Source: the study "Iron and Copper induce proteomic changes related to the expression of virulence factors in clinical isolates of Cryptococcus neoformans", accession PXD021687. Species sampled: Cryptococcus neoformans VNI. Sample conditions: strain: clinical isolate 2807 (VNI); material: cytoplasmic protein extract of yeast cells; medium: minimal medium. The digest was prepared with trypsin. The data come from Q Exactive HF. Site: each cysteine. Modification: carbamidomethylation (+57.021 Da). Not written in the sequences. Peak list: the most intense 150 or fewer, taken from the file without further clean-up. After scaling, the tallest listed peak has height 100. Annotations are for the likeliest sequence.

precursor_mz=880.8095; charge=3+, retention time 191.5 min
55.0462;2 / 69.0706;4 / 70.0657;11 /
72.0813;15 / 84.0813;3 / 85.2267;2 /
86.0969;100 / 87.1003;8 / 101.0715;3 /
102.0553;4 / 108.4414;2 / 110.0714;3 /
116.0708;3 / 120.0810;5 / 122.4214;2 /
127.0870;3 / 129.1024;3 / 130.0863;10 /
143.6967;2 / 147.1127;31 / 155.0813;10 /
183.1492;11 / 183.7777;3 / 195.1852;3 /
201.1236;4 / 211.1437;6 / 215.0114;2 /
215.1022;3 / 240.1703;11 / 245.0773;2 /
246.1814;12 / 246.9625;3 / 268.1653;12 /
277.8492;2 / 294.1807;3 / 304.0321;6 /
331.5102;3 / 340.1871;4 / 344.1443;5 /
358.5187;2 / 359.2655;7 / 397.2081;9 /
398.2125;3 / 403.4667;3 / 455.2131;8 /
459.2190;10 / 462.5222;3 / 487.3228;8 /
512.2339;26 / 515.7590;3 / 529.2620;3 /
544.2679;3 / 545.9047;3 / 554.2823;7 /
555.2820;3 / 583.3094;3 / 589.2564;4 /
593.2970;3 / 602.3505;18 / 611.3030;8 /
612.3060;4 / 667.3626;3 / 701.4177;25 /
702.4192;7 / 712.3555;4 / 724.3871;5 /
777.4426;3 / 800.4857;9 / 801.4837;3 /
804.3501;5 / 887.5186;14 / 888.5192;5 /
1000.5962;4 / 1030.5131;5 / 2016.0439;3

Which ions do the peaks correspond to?
147.11 y1, 246.18 y2, 359.27 y3, 487.32 y4, 602.35 y5, 701.42 y6, 800.49 y7, 887.52 y8, 1000.60 y9, 777.44 y14++, 589.26 b5, 804.35 b7, 459.22 b8++, 1030.51 b9, 515.76 b9++, 544.27 b10++, 129.10 y1-H2O, 130.09 y1-NH3, 102.06 a1, 127.09 GP-CO internal, 155.08 GP internal, 183.15 PI-CO internal, 201.12 IS internal, 211.14 PI internal, 215.10 DV internal, 245.08 ED internal, 268.17 IGP internal, 340.19 PIE internal, 344.14 EDV internal, 397.21 GPIE internal, 455.21 PIED internal, 554.28 PIEDV internal, 667.36 PIEDVI internal, 70.07 immonium P, 72.08 immonium V, 84.08 immonium K-NH3, 86.10 immonium L/I, 101.07 immonium Q, 87.10 immonium L/I 13C, 398.21 GPIE internal 13C, 555.28 PIEDV internal 13C, 702.42 y6 13C, 801.48 y7 13C, 888.52 y8 13C

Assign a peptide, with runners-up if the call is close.
ERDSTSQLIGPIEDVISVVDQLVK (prob. 99%)

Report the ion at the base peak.
m/z 86.0969 represents immonium L/I, namely the immonium ion of leucine or isoleucine.

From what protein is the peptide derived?
glycine--tRNA ligase (CNAG_05900, J9VWX1), residues 653 to 676.